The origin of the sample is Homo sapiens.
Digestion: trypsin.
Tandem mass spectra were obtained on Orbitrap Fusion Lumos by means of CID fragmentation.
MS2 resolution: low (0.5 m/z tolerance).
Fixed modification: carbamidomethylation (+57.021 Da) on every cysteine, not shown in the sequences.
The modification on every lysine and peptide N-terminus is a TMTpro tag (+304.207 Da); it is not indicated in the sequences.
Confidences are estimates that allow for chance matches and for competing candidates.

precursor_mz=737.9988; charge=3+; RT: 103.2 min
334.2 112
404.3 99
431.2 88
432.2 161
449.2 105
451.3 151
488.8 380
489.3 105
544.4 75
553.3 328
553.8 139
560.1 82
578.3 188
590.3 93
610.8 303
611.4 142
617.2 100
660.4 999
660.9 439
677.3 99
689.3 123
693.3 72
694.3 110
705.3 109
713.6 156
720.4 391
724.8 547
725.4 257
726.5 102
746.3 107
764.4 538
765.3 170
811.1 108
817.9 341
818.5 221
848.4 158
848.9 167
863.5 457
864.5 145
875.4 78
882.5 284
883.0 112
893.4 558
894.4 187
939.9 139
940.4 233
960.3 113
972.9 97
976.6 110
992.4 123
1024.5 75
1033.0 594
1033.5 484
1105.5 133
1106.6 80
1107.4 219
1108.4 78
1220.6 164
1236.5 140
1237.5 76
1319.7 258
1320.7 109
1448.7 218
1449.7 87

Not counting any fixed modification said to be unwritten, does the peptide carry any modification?
The answer is no.

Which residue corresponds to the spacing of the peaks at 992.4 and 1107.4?
The distance between the peaks is 115.0, which fits the residue mass of aspartate (D), 115.0.

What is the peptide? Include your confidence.
VDASGELEDVEWEDWE
Estimated confidence: 0.99

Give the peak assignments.
- 334.2: y2
- 449.2: y3
- 578.3: y4
- 764.4: y5
- 893.4: y6
- 992.4: y7
- 1107.4: y8
- 1236.5: y9
- 404.3: b1
- 590.3: b3
- 677.3: b4
- 863.5: b6
- 976.6: b7
- 488.8: b7^2+
- 1105.5: b8
- 553.3: b8^2+
- 1220.6: b9
- 610.8: b9^2+
- 1319.7: b10
- 660.4: b10^2+
- 1448.7: b11
- 724.8: b11^2+
- 817.9: b12^2+
- 882.5: b13^2+
- 939.9: b14^2+
- 1033.0: b15^2+
- 431.2: y3-H2O
- 746.3: y5-H2O
- 875.4: y6-H2O
- 544.4: b8-H2O^2+
- 765.3: y5 13C
- 864.5: b6 13C
- 894.4: y6 13C
- 1106.6: b8 13C
- 1108.4: y8 13C
- 1237.5: y9 13C
- 1320.7: b10 13C
- 1449.7: b11 13C

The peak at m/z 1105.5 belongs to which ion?
m/z 1105.5 corresponds to b8, i.e. the first 8 residues (VDASGELE), charge 1+.

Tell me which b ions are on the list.
b1, b3, b4, b6, b7, b8, b9, b10, b11, b12, b13, b14 and b15.

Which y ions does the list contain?
y2, y3, y4, y5, y6, y7, y8 and y9.

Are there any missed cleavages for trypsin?
None.